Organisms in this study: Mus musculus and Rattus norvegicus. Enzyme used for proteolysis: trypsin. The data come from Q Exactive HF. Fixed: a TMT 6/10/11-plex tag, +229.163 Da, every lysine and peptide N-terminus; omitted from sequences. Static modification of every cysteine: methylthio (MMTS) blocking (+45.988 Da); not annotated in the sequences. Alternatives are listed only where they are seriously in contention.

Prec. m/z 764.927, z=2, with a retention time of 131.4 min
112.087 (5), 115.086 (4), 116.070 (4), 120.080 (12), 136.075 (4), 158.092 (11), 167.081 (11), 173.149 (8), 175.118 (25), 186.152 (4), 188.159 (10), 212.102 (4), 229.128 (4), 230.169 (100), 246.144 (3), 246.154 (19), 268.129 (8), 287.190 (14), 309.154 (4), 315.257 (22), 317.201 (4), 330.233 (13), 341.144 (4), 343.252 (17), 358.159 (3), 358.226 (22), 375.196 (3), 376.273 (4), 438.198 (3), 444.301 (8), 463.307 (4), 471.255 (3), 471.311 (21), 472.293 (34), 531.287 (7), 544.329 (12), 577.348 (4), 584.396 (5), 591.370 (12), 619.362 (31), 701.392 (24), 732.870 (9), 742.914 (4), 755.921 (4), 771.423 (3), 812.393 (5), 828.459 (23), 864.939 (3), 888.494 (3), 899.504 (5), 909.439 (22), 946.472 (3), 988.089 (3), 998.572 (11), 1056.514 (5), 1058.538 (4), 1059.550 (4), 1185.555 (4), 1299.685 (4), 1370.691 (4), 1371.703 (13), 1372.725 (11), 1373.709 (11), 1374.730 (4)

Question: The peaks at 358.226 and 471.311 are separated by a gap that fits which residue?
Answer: The gap is 113.085, which matches leucine or isoleucine (L/I), residue mass 113.084.

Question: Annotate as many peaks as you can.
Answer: 175.12 y_1, 246.15 y_2, 531.29 y_5, 701.39 y_7, 1058.54 y_10, 287.19 b_1, 358.23 b_2, 471.31 b_3, 584.40 b_4, 828.46 b_6, 899.50 b_7, 998.57 b_8, 158.09 y_1-NH3, 229.13 y_2-NH3, 330.23 a_2, 755.92 precursor-H2O++, 358.16 internal-LED, 112.09 imm. R-NH3, 230.17 cleaved tag, 1059.55 y_10 iso1

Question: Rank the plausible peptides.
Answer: GAILEDAVPSTAR
Confidence: firm
Alternatives: nothing close

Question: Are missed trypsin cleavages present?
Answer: No.

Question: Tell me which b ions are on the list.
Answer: b1, b2, b3, b4, b6, b7 and b8.

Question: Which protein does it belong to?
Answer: Signal-induced proliferation-associated 1-like protein 2 (Sipa1l2, Q80TE4, Mus musculus), residues 546 to 558 (other genes whose proteins hold it: 1).